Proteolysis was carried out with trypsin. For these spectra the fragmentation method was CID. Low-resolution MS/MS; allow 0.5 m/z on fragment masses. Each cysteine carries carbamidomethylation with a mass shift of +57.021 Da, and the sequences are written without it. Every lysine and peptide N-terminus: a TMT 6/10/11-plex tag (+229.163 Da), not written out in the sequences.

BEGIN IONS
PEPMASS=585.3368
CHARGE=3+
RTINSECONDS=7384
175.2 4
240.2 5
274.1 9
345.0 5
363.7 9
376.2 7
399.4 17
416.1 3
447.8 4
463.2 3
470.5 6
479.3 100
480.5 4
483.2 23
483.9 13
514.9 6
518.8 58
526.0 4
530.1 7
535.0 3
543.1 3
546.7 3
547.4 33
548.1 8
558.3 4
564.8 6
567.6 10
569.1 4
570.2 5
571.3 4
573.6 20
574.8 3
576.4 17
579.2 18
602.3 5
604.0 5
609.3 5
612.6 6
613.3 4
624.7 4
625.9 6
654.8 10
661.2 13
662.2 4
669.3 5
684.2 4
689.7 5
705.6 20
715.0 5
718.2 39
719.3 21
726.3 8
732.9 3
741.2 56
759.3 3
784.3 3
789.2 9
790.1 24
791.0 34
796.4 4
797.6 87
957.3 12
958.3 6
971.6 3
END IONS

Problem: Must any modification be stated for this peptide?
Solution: No.

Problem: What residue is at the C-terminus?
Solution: Arginine, i.e. R.

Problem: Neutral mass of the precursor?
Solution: 1752.989 Da, calculated as (m/z − 1.00728) × 3.

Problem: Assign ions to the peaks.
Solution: 274.1 -> y2, 363.7 -> b5²⁺, 416.1 -> y4, 479.3 -> y10²⁺, 483.2 -> b8²⁺, 518.8 -> b9²⁺, 530.1 -> y5, 543.1 -> y12²⁺, 547.4 -> b10²⁺, 570.2 -> b3, 579.2 -> precursor-H2O³⁺, 661.2 -> y6, 662.2 -> y6 M+1, 669.3 -> b4, 705.6 -> b13²⁺, 718.2 -> y7, 719.3 -> y7 M+1, 726.3 -> b5, 741.2 -> b14²⁺, 789.2 -> y8, 790.1 -> b15²⁺, 957.3 -> y10, 958.3 -> y10 M+1

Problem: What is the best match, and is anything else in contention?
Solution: ILNVGAPAAGMNAAVR
Confidence: 99%
Not ruled out: none in contention

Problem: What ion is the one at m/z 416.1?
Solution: Identity of m/z 416.1: y4 - the last 4 residues (AAVR), charge 1+.

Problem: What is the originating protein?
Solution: ATP-dependent 6-phosphofructokinase, liver type (PFKL, P17858, Homo sapiens), residues 404 to 419; it is shared, with other genes numbering 1.

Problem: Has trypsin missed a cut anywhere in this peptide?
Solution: Missed cleavages: none.